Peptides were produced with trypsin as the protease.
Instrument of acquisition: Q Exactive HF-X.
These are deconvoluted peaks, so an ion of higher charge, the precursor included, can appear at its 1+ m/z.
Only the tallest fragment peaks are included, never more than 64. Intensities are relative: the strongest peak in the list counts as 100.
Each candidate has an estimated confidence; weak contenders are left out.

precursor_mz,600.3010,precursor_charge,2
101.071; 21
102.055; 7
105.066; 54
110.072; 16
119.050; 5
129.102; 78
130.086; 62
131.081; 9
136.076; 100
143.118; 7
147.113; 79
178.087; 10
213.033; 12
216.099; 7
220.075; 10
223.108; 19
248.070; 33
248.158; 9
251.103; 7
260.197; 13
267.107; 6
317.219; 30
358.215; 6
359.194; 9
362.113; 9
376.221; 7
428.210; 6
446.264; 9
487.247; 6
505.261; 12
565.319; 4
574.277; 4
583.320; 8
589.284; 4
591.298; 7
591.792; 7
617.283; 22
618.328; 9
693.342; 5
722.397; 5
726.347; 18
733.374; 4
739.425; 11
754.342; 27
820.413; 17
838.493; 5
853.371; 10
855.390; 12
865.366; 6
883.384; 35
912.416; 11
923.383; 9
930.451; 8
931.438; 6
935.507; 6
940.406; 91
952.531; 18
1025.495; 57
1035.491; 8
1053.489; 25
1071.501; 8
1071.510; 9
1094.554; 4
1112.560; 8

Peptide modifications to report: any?
Modified: yes (carbamidomethylation on C2).

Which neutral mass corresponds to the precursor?
The calculation (m/z − 1.00728) × 2 returns 1198.587 Da.

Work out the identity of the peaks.
102.055 (imm(E)), 110.072 (imm(H)), 129.102 (y1-H2O+), 130.086 (y1-NH3+), 147.113 (y1+), 220.075 (a2+), 248.070 (b2+), 260.197 (y2+), 267.107 (int. HE), 317.219 (y3+), 362.113 (b3+), 446.264 (y4+), 583.320 (y5+), 589.284 (a5+), 591.298 (p-H2O++), 591.792 (p-NH3++), 617.283 (b5+), 722.397 (y6-NH3+), 726.347 (a6+), 739.425 (y6+), 754.342 (b6+), 838.493 (y7+), 855.390 (a7+), 865.366 (b7-H2O+), 883.384 (b7+), 912.416 (a8+), 923.383 (b8-NH3+), 935.507 (y8-NH3+), 940.406 (b8+), 952.531 (y8+), 1025.495 (a9+), 1053.489 (b9+), 1094.554 (y9-H2O+), 1112.560 (y9+)

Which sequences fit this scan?
SC[Carbamidomethyl]NVRHEGLK
Certainty: 99%

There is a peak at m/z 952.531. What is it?
You are looking at y8+ at m/z 952.531, which corresponds to the last 8 residues (NVRHEGLK), charge 1+.